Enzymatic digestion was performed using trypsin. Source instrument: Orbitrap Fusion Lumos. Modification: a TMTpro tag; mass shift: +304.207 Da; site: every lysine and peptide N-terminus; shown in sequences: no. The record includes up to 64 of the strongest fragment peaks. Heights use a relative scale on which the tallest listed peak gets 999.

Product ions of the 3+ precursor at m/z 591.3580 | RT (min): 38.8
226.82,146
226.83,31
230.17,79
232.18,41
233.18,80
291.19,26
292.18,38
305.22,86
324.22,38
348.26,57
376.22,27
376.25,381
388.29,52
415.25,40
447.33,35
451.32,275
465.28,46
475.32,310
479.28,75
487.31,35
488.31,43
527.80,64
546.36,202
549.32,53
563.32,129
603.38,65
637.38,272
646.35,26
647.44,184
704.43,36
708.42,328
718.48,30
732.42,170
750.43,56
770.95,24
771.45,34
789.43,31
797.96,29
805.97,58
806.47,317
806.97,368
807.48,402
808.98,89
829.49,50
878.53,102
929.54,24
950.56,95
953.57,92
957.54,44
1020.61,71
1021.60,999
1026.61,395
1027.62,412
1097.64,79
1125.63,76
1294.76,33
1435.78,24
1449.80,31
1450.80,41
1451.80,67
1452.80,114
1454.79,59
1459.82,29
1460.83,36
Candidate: ARPAEQPAPVK, probability 95%
Mods: only the fixed ones | Formula: C67[13C]14H136N18[15N]4O21 | Precursor mass error: -4.5 ppm | Intensity explained: 21% | Bond coverage: 6 of 10 | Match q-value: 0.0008 | Precursor neutral mass: 1771.052 Da | Order not fixed by the main ion series: R2-E5, P9-V10
Fragment assignments: whole tag = 305.22; y3++ = 324.22; a1 = 348.26; b1 = 376.25; b5++ = 415.25; y1 = 451.32; b6++ = 479.28; b7++ = 527.80; b8++ = 563.32; y3 = 647.44; y4 = 718.48; b5 = 829.49; a6 = 929.54; b6 = 957.54; a8 = 1097.64; b8 = 1125.63